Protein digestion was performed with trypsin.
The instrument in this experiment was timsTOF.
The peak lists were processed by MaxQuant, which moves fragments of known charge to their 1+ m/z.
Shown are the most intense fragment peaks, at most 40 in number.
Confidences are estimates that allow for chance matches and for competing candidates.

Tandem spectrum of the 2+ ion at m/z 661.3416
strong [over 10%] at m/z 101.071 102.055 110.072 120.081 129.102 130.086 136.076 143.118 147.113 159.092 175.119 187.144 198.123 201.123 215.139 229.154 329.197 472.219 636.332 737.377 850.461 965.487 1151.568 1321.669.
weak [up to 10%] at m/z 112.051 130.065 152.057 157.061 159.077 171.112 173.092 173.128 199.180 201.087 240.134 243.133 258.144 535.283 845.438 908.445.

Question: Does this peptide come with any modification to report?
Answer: Yes, this peptide has carbamidomethylation on the N-terminus.

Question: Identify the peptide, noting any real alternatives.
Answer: (cam)-LWDLTTGTTTR
Chance of being right: 85%

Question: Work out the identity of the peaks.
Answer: 143.118: a1, 159.077: internal TG, 159.092: W immonium, 171.112: b1, 175.119: y1, 187.144: internal LT-CO, 215.139: internal LT, 329.197: a2, 472.219: b3, 535.283: y5, 636.332: y6, 737.377: y7, 850.461: y8, 965.487: y9, 1151.568: y10, 1321.669: p

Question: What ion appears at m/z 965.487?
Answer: At m/z 965.487: y9, corresponding to the last 9 residues (DLTTGTTTR), charge 1+.